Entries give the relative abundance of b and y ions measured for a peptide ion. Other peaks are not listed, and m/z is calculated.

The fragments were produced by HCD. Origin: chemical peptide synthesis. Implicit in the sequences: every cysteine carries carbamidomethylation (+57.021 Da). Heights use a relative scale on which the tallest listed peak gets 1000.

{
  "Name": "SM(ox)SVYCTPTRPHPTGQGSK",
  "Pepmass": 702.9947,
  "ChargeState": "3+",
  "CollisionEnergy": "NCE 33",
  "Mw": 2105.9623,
  "data": [[147.113,66,"y(1)"],[234.145,78,"y(2)"],[235.075,1000,"b(2)"],[291.166,182,"y(3)"],[322.107,377,"b(3)"],[337.677,48,"y(7)++"],[419.225,59,"y(4)"],[421.175,97,"b(4)"],[476.246,226,"y(5)"],[577.294,93,"y(6)"],[583.307,20,"y(11)++"],[584.238,17,"b(5)"],[631.834,542,"y(12)++"],[674.347,908,"y(7)"],[682.357,359,"y(13)++"],[811.406,42,"y(8)"],[908.458,245,"y(9)"],[936.955,245,"y(17)++"],[1064.560,49,"y(10)"],[1165.607,42,"y(11)"],[1262.660,399,"y(12)"],[1363.708,140,"y(13)"]]
}

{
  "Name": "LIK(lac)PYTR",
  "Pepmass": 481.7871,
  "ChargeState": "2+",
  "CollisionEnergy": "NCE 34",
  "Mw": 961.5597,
  "data": [[175.119,170,"y(1)"],[227.175,54,"b(2)"],[268.645,25,"y(4)++"],[276.167,27,"y(2)"],[368.703,104,"y(5)++"],[425.245,11,"y(6)++"],[427.292,37,"b(3)"],[439.230,49,"y(3)"],[536.283,1000,"y(4)"],[736.399,589,"y(5)"],[849.483,72,"y(6)"]]
}

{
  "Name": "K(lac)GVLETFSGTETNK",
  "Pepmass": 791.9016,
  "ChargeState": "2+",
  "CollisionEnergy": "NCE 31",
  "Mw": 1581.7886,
  "data": [[147.113,122,"y(1)"],[258.145,406,"b(2)"],[261.156,55,"y(2)"],[357.213,1000,"b(3)"],[362.203,131,"y(3)"],[424.232,8,"b(7)++"],[442.211,4,"y(8)++"],[470.297,112,"b(4)"],[491.246,97,"y(4)"],[492.735,4,"y(9)++"],[557.257,19,"y(10)++"],[592.294,57,"y(5)"],[599.340,41,"b(5)"],[611.304,3,"b(11)++"],[613.799,4,"y(11)++"],[649.315,102,"y(6)"],[663.333,3,"y(12)++"],[700.388,18,"b(6)"],[736.347,212,"y(7)"],[847.456,2,"b(7)"],[883.416,154,"y(8)"],[934.488,3,"b(8)"],[984.463,290,"y(9)"],[991.509,3,"b(9)"],[1092.557,7,"b(10)"],[1113.506,246,"y(10)"],[1226.590,273,"y(11)"],[1322.647,1,"b(12)"],[1325.658,54,"y(12)"],[1382.680,57,"y(13)"]]
}

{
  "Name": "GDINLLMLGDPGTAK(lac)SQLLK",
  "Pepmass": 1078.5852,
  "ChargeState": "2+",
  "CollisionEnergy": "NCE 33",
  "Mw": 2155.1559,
  "data": [[147.113,47,"y(1)"],[260.197,42,"y(2)"],[286.140,107,"b(3)"],[373.281,45,"y(3)"],[400.183,172,"b(4)"],[501.340,43,"y(4)"],[513.267,235,"b(5)"],[557.827,20,"y(10)++"],[588.372,168,"y(5)"],[626.351,119,"b(6)"],[757.391,99,"b(7)"],[788.488,121,"y(6)"],[859.525,68,"y(7)"],[870.475,21,"b(8)"],[960.572,25,"y(8)"],[1017.594,35,"y(9)"],[1114.647,1000,"y(10)"],[1229.674,69,"y(11)"],[1286.695,295,"y(12)"],[1399.779,176,"y(13)"],[1530.820,146,"y(14)"],[1643.904,43,"y(15)"]]
}

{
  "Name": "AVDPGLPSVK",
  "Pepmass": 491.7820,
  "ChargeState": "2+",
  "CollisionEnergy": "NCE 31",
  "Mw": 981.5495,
  "data": [[147.113,274,"y(1)"],[171.113,699,"b(2)"],[286.140,245,"b(3)"],[300.689,1,"y(6)++"],[333.213,90,"y(3)"],[349.216,648,"y(7)++"],[383.193,54,"b(4)"],[406.729,75,"y(8)++"],[430.266,656,"y(4)"],[440.214,33,"b(5)"],[456.263,71,"y(9)++"],[543.350,65,"y(5)"],[553.298,41,"b(6)"],[600.372,246,"y(6)"],[697.424,1000,"y(7)"],[737.383,49,"b(8)"],[812.451,363,"y(8)"],[911.520,4,"y(9)"]]
}

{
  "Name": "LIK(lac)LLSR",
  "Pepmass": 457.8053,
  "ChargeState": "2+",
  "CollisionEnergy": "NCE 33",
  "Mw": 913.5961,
  "data": [[175.119,110,"y(1)"],[227.175,64,"b(2)"],[262.151,84,"y(2)"],[344.721,43,"y(5)++"],[375.235,181,"y(3)"],[401.263,54,"y(6)++"],[427.292,122,"b(3)"],[488.319,421,"y(4)"],[688.435,1000,"y(5)"],[801.519,265,"y(6)"]]
}